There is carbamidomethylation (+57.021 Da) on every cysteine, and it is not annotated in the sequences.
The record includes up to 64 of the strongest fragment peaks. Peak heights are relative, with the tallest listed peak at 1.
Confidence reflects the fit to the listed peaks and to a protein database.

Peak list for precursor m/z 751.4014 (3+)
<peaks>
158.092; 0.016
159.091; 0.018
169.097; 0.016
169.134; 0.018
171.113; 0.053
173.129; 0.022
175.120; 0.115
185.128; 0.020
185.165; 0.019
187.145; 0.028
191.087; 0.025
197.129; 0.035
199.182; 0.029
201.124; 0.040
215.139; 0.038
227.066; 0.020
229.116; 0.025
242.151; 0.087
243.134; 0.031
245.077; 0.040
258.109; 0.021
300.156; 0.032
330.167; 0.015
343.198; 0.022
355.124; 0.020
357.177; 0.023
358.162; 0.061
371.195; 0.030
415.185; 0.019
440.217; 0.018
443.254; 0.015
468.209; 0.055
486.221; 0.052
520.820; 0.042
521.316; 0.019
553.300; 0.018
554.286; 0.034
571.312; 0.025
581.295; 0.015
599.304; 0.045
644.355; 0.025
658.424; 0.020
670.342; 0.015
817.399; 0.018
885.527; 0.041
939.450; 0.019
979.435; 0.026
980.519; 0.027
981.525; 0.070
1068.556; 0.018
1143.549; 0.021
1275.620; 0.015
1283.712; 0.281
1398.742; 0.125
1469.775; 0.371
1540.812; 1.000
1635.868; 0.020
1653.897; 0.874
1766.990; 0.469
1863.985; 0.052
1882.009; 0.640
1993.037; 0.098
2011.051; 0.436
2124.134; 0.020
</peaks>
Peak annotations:
158.09 → y1-NH3
171.11 → int GL
173.13 → int VT-CO
175.12 → y1
185.13 → int LA
187.15 → int TL-CO
197.13 → int TL-H2O
201.12 → int VT
215.14 → int TL
227.07 → int ED-H2O
242.15 → b3
243.13 → int LE
245.08 → int ED
258.11 → int AAD
300.16 → int GLE
330.17 → int EVT
343.20 → a4
358.16 → int LED
371.20 → b4
415.19 → int GLED
443.25 → int EVTL
468.21 → b5-H2O
486.22 → b5
520.82 → y9²⁺
571.31 → a6
581.30 → b6-H2O
599.30 → b6
658.42 → y6
1283.71 → y11
1398.74 → y12
1469.78 → y13
1540.81 → y14
1653.90 → y15
1766.99 → y16
1863.99 → y17-H2O
1882.01 → y17
1993.04 → y18-H2O
2011.05 → y18
2124.13 → y19
Rank 1: AGLEDLLAADNERPEVTLVAR
Probability: 99%
Elemental formula: C96H162N28O34; Matched intensity: 90%; Bond coverage: 12 of 20; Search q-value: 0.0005; Observed mass: 2251.182 Da; Residues the ladder does not order: A1-G2, N11-E12, R13-E15, V16-A20

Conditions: Sample origin: Streptomyces rimosus subsp. rimosus. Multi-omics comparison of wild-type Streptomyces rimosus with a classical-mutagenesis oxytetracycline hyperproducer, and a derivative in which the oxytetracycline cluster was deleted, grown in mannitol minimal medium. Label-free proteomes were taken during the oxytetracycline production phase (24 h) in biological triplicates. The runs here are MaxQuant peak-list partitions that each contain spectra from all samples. The sample: material: cells. Proteins were subjected to digestion with trypsin. Note that the instrument was Q Exactive HF. Peaks come from MaxQuant's processed lists, in which most multiply charged fragments are given as 1+.